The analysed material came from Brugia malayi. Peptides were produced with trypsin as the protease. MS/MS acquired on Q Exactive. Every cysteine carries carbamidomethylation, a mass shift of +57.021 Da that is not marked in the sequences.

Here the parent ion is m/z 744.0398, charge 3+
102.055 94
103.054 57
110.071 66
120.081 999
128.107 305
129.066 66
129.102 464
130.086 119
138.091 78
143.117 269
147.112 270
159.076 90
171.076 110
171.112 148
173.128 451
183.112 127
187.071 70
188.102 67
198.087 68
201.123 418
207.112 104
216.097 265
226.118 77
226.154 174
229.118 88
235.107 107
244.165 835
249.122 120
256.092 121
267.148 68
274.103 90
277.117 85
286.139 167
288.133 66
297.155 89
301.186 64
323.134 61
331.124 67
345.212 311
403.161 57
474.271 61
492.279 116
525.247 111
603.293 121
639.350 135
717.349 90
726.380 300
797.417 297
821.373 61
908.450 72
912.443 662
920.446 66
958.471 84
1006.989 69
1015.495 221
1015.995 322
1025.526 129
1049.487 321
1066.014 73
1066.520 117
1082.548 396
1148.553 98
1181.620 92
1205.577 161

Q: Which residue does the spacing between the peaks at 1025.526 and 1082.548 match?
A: Peak-to-peak difference 57.022; matches glycine (G), residue mass 57.021.

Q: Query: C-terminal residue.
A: K (lysine).

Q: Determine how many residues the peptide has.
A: Length: 20 residues.

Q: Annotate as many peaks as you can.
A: Imm-E (102.06) | Imm-F (120.08) | y1-H2O (129.10) | y1-NH3 (130.09) | internal GL-CO (143.12) | y1 (147.11) | internal AS (159.08) | internal GL (171.11) | a2 (173.13) | b2-H2O (183.11) | internal DA (187.07) | internal TN-CO (188.10) | internal TN-H2O (198.09) | b2 (201.12) | internal SF-CO (207.11) | internal TN (216.10) | y2-H2O (226.15) | internal EV (229.12) | internal SF (235.11) | y2 (244.17) | internal FT (249.12) | internal DAS-H2O (256.09) | internal DAS (274.10) | internal FE (277.12) | internal EVG (286.14) | b3-H2O (297.16) | internal TND (331.12) | y3 (345.21) | y4-H2O (474.27) | y4 (492.28) | b9++ (525.25) | b11++ (603.29) | y5 (639.35) | b13++ (717.35) | y6 (726.38) | y7 (797.42) | y8 (912.44) | b8 (920.45) | y17++ (958.47) | y18-NH3++ (1006.99) | y18++ (1015.50) | y18++ isotope (1016.00) | y9 (1025.53) | b9 (1049.49) | y19++ (1066.01) | y19++ isotope (1066.52) | y10 (1082.55) | b10 (1148.55) | y11 (1181.62) | b11 (1205.58)

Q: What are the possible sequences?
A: VTNTNDKFEVGLDASFFTPK
Probability correct: 99%

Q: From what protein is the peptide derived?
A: Bm2195, isoform a (Bm2196, A0A1P6BTH6), residues 69 to 88.

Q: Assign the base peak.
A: The ion at m/z 120.081 is Imm-F, corresponding to the immonium ion of phenylalanine.

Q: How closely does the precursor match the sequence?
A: m/z (calc) = 744.0391; error = +1.0 ppm.